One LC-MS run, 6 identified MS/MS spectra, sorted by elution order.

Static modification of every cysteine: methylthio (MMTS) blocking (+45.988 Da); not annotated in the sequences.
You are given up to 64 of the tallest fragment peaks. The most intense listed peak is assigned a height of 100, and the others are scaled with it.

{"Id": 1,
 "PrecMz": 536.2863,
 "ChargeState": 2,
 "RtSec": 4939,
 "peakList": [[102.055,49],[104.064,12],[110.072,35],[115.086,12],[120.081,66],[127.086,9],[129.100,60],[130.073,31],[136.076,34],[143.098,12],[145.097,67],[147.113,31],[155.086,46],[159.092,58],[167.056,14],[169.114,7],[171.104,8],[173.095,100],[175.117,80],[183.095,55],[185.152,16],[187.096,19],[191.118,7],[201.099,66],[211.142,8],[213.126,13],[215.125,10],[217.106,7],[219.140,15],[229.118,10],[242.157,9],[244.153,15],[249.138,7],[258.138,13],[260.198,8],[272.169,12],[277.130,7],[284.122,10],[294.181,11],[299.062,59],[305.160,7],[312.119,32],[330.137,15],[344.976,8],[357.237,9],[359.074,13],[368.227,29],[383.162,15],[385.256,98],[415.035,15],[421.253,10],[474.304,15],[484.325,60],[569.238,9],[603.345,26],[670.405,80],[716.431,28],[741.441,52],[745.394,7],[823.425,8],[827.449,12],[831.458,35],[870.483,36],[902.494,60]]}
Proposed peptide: EAEAWVPLR with an M+1 precursor
Probability: 0.99
Competing matches: none in contention
Mods: none | Chemical formula: C49H75N13O14
Matched peaks: {"102.055": "a1", "159.092": "imm. W", "175.117": "y1", "312.119": "b3-H2O", "368.227": "y3-NH3", "385.256": "y3", "484.325": "y4", "569.238": "b5-H2O", "670.405": "y5", "741.441": "y6", "870.483": "y7"}

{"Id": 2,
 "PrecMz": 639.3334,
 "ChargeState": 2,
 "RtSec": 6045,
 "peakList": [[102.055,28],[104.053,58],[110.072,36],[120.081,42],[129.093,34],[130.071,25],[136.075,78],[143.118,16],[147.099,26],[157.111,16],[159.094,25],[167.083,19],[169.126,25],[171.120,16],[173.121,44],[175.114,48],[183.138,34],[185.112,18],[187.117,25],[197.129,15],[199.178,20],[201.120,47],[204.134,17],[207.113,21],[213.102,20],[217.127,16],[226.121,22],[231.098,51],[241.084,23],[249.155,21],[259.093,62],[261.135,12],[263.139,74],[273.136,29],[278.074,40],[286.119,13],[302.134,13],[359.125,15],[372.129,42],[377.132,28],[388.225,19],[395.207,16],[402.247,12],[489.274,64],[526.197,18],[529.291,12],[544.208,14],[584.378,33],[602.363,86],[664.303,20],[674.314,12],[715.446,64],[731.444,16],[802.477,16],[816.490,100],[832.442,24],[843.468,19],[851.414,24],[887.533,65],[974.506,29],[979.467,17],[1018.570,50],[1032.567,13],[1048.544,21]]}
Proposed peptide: EEMATILSLNR with an M+1 precursor
Probability: 0.99
Competing matches: none in contention
Mods: none | Chemical formula: C53H93N15O19S | Source protein: aldose reductase (LOC418170, E1BVD1)
Matched peaks: {"102.055": "a1", "104.053": "imm. M", "231.098": "a2", "241.084": "b2-H2O", "259.093": "b2", "372.129": "b3-H2O", "402.247": "y3", "489.274": "y4", "544.208": "b5-H2O", "602.363": "y5", "715.446": "y6", "816.490": "y7", "887.533": "y8", "1018.570": "y9"}

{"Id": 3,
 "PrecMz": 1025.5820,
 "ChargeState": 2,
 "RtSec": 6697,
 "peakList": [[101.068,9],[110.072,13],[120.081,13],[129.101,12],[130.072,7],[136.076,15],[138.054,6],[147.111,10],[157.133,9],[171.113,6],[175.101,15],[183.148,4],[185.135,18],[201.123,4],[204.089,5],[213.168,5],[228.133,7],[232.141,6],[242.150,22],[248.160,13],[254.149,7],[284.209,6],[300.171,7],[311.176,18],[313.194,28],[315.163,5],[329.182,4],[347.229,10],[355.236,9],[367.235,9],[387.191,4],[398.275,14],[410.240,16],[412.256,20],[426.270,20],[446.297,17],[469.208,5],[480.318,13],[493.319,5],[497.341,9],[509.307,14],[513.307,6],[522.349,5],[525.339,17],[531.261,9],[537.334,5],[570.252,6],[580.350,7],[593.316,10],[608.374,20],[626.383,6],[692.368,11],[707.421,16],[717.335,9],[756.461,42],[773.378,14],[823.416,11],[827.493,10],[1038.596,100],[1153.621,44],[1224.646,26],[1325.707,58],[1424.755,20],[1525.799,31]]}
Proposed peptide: ALLGAVTVTADPNAPNVVVTK
Probability: 0.98
Competing matches: none in contention
Mods: none | Chemical formula: C91H156N24O29
Matched peaks: {"129.101": "y1-H2O", "147.111": "y1", "157.133": "a2", "171.113": "int(LG)", "201.123": "int(VT)", "228.133": "int(GAV)", "242.150": "int(LGA)", "248.160": "y2", "329.182": "int(GAVT)", "347.229": "y3", "355.236": "b4", "398.275": "a5", "410.240": "int(PNVV)", "412.256": "int(NVVV)", "426.270": "b5", "446.297": "y4", "497.341": "a6", "509.307": "int(PNVVV)", "525.339": "b6", "608.374": "b7-H2O", "626.383": "b7", "756.461": "y7", "827.493": "y8", "1038.596": "y10", "1153.621": "y11", "1224.646": "y12", "1325.707": "y13", "1424.755": "y14", "1525.799": "y15"}

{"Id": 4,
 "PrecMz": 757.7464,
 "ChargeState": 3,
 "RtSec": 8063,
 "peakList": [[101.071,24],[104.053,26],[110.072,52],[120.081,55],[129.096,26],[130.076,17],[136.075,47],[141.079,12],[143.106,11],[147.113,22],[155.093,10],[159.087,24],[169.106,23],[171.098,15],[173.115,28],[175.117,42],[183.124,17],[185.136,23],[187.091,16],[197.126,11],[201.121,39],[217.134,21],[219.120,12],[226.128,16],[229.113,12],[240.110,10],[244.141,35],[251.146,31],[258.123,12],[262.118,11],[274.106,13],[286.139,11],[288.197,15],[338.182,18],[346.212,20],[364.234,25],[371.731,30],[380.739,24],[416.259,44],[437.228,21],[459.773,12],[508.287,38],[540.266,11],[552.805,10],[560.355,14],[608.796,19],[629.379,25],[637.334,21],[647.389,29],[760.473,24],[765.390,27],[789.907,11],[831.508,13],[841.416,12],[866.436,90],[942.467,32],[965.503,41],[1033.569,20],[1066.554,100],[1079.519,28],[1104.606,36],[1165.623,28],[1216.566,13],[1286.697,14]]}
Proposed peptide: HLLPVSLASDAVTVTQEGIYR with an M+2 precursor
Probability: 0.99
Competing matches: none in contention
Mods: none | Chemical formula: C101H165N27O32 | Source protein: VWFD domain-containing protein (LOC429249, A0A8V0X6K1)
Matched peaks: {"101.071": "imm. Q", "110.072": "imm. H", "136.075": "imm. Y", "175.117": "y1", "251.146": "b2", "274.106": "int(ASD)", "286.139": "int(DAV)", "338.182": "y2", "364.234": "b3", "371.731": "b7-H2O^2+", "380.739": "b7^2+", "416.259": "b8^2+", "459.773": "b9^2+", "508.287": "y4", "552.805": "b11^2+", "560.355": "b5", "629.379": "b6-H2O", "637.334": "y5", "647.389": "b6", "760.473": "b7", "765.390": "y6", "831.508": "b8", "866.436": "y7", "965.503": "y8", "1033.569": "b10", "1066.554": "y9", "1104.606": "b11", "1165.623": "y10", "1286.697": "b13-H2O"}

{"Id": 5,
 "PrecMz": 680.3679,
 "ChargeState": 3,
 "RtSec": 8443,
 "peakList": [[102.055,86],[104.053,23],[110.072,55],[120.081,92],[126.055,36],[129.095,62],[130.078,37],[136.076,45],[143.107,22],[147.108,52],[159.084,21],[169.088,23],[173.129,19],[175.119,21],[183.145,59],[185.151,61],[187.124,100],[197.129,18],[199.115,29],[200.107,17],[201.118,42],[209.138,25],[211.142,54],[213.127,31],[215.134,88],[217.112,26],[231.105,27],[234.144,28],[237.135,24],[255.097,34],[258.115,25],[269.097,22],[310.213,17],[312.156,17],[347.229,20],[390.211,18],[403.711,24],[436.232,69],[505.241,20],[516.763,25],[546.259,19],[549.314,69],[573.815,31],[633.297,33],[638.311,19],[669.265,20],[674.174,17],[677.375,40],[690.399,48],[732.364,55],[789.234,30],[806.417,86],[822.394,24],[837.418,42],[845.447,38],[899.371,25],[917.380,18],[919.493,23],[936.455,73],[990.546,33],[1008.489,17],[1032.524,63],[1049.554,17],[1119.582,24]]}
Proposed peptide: HVAQIQELESNVTELLSK with an M+1 precursor
Probability: 0.99
Competing matches: none in contention
Mods: none | Chemical formula: C88H148N24O31 | Source protein: Golgin A2 (GOLGA2, A0A8V1AJE2)
Matched peaks: {"102.055": "imm. E", "110.072": "imm. H", "209.138": "a2", "234.144": "y2", "237.135": "b2", "347.229": "y3", "403.711": "b7^2+", "436.232": "b4", "549.314": "b5", "677.375": "b6", "690.399": "y6", "806.417": "b7", "837.418": "b15-H2O^2+", "919.493": "b8", "990.546": "y9", "1119.582": "y10"}

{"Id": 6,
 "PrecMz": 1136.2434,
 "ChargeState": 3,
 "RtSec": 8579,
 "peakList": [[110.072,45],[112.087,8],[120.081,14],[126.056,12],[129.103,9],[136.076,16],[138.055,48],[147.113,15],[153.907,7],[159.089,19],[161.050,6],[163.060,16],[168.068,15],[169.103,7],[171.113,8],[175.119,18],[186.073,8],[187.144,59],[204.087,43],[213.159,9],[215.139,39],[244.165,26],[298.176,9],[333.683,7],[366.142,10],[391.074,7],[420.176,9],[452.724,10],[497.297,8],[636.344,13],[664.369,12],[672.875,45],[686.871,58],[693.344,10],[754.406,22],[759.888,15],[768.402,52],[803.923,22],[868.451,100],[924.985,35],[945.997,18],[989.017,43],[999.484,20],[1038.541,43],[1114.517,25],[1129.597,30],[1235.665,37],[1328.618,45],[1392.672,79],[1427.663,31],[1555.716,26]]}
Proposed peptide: RGLPQLGTLGAGNHYAEIQVVDDIYNEYAAR with an M+3 precursor
Probability: 0.90
Competing matches: none in contention
Mods: none | Chemical formula: C150H231N43O48 | Source protein: RNA-splicing ligase RtcB homolog (RTCB, F1NYI3)
Matched peaks: {"110.072": "imm. H", "112.087": "imm. R-NH3", "136.076": "imm. Y", "171.113": "int(GL)", "175.119": "y1", "187.144": "int(TL-CO)", "215.139": "int(TL)", "497.297": "b10^2+", "686.871": "b14^2+", "759.888": "b15-NH3^2+", "768.402": "b15^2+", "803.923": "b16^2+", "868.451": "b17^2+", "924.985": "b18^2+", "989.017": "b19^2+", "999.484": "y8", "1038.541": "b20^2+", "1114.517": "y9", "1235.665": "b13", "1328.618": "y11", "1427.663": "y12", "1555.716": "y13"}

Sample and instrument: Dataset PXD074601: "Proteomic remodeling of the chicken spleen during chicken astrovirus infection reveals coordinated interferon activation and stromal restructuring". The biological source of the sample is Gallus gallus. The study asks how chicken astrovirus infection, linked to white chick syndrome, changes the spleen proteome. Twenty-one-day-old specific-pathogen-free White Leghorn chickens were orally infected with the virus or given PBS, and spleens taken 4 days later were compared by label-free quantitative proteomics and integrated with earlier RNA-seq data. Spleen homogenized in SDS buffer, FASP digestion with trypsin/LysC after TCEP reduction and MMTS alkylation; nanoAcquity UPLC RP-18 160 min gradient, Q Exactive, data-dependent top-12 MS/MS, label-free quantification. Recorded for this sample: strain: specific-pathogen-free White Leghorn; material: spleen; time: 4 days post-infection. Protease: trypsin. Data acquired on Q Exactive.